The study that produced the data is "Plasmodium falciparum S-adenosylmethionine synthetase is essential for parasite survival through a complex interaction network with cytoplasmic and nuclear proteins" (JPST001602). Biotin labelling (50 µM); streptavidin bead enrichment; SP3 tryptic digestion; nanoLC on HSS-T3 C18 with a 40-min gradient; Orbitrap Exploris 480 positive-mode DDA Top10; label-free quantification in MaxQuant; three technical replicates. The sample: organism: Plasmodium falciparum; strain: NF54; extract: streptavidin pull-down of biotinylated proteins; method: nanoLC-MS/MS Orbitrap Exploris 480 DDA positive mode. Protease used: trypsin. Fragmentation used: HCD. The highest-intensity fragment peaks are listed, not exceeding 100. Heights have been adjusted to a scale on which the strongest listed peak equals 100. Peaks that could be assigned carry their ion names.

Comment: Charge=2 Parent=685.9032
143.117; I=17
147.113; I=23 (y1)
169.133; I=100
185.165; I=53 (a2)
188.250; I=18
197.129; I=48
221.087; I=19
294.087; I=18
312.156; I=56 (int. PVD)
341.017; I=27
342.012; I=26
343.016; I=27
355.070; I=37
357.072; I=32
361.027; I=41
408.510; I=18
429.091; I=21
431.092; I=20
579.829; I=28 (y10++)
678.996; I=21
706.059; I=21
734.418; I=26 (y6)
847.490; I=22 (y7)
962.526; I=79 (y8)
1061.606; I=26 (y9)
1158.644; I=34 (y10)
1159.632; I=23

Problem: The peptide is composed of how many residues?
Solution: 12 amino acid residues.

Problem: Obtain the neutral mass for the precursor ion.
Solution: 1369.792 Da, obtained as 2 × (m/z − 1.00728).

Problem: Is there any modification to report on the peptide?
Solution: No, none to report.

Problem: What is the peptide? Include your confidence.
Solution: IVPVDITLELMK
ID confidence: high

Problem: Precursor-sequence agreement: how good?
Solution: The computed m/z is 685.9018; the error is therefore +2.0 ppm.

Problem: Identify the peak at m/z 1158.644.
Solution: Peak at m/z 1158.644, assigned y10: the last 10 residues (PVDITLELMK), charge 1+.

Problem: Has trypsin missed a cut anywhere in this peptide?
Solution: No.